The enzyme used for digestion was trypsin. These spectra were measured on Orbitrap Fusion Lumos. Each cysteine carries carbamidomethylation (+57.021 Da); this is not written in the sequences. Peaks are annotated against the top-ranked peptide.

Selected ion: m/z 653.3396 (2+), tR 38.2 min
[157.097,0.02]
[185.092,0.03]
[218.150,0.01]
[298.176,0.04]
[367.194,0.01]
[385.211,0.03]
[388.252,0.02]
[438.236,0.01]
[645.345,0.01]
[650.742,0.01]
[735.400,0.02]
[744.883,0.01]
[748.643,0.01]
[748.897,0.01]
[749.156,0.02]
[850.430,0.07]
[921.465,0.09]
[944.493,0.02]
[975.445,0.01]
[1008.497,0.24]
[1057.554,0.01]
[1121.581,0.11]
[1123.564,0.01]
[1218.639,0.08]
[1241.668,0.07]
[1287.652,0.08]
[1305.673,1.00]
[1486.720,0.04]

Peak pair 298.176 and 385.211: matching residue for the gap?
The gap is 87.035, which matches serine (S), residue mass 87.032.

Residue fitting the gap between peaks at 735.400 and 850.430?
Spacing 115.030 -> aspartate (D), residue mass 115.027.

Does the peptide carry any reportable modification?
Yes, list oxidation on M7.

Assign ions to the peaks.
{"218.150": "y2 +AK", "388.252": "y4 +GL", "735.400": "y7 +M[Oxidation]SL", "850.430": "y8 +D", "921.465": "y9 +A", "1008.497": "y10 +S", "1121.581": "y11 +L", "1218.639": "y12 +P", "185.092": "b2 +SP", "298.176": "b3 +L", "385.211": "b4 +S", "975.445": "b10", "367.194": "b4-H2O", "438.236": "b5-H2O", "157.097": "a2", "1305.673": "parent"}

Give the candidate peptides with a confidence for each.
#1 SPLSADM[Oxidation]SLGLAK (0.99)

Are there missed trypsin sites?
No, none.

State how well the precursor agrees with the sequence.
The m/z calculates to 653.3396, so the error is 0.0 ppm.

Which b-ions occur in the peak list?
b2, b3, b4 and b10.

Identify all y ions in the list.
y2, y4, y7, y8, y9, y10, y11 and y12.